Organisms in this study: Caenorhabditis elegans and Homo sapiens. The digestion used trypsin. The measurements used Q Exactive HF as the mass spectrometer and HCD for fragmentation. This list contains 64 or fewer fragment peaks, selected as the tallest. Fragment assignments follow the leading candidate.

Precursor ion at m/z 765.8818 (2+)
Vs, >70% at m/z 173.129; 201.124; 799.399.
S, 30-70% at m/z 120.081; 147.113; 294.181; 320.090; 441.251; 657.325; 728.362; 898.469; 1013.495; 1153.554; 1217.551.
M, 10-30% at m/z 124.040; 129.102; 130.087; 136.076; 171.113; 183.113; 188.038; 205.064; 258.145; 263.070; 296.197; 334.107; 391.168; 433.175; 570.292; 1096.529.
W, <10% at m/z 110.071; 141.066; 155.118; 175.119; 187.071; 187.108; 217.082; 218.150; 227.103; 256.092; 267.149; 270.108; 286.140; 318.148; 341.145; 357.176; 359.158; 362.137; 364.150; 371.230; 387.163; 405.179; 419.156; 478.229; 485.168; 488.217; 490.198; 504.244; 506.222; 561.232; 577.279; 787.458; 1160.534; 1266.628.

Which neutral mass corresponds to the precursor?
Applying (m/z − 1.00728) × 2 yields 1529.749 Da.

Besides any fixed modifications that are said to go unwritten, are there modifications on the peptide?
Yes, the following: oxidation on M5.

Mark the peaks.
* 147.113 = y1
* 294.181 = y2
* 441.251 = y3
* 570.292 = y4
* 657.325 = y5
* 728.362 = y6
* 799.399 = y7
* 898.469 = y8
* 1013.495 = y9
* 1160.534 = y10
* 1217.551 = y11
* 201.124 = b2
* 371.230 = b4
* 129.102 = y1-18
* 130.087 = y1-17
* 1096.529 = y10-64
* 1153.554 = y11-64
* 183.113 = b2-18
* 296.197 = b3-18
* 173.129 = a2
* 171.113 = int IG
* 205.064 = int GM[+15.9949]
* 217.082 = int SE
* 258.145 = int SIG
* 263.070 = int M[+15.9949]D
* 286.140 = int DVA
* 318.148 = int IGM[+15.9949]
* 320.090 = int GM[+15.9949]D
* 357.176 = int DVAA
* 359.158 = int AASE
* 362.137 = int M[+15.9949]DV
* 364.150 = int SEF
* 405.179 = int SIGM[+15.9949]
* 433.175 = int IGM[+15.9949]D
* 120.081 = Imm-F

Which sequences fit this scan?
ISIGM[+15.9949]DVAASEFFK (0.99)

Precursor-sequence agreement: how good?
The deviation from the calculated m/z of 765.8791 is +3.6 ppm.

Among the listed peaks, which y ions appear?
y1, y2, y3, y4, y5, y6, y7, y8, y9, y10 and y11.

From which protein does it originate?
Enolase (enol-1, Q27527, Caenorhabditis elegans), residues 240 to 253.

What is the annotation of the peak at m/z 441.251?
m/z 441.251 = y3; the last 3 residues (FFK), charge 1+.